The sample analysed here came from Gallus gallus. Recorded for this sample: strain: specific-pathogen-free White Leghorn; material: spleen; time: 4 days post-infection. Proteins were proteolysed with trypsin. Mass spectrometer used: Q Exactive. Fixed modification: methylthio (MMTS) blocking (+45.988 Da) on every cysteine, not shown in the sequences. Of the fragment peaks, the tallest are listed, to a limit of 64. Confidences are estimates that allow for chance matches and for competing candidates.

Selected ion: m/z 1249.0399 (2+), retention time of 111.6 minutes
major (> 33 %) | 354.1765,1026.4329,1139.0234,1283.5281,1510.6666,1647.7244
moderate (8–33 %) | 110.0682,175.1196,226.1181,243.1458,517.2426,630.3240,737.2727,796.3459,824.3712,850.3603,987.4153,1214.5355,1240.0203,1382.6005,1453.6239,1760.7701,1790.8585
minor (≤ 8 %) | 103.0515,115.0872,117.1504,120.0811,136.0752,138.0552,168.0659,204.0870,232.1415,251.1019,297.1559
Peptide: CAPQQYLHGAVAADTETCSNIGR
Probability: 99%
Other contenders: n/a
Modified residues: only the fixed ones; Elemental formula: C101H161N31O35S4; Precursor mass error: -0.1 ppm; Bond coverage: 11 of 22; Protein: Glutathione hydrolase (GGT5, A0A8V1AD56); Location: 150-172; Measured neutral mass: 2496.065 Da
Labelled peaks: 175.1196 = y1, 232.1415 = y2, 796.3459 = y7, 1026.4329 = y9, 1283.5281 = y12, 1382.6005 = y13, 1453.6239 = y14, 1510.6666 = y15, 1647.7244 = y16, 824.3712 = y16²⁺, 1139.0234 = y21²⁺, 737.2727 = b6, 850.3603 = b7, 987.4153 = b8, 1214.5355 = b11, 1240.0203 = p-H2O²⁺, 226.1181 = internal PQ, 297.1559 = internal APQ, 354.1765 = internal PQQ, 517.2426 = internal PQQY, 630.3240 = internal PQQYL, 136.0752 = imm(Y)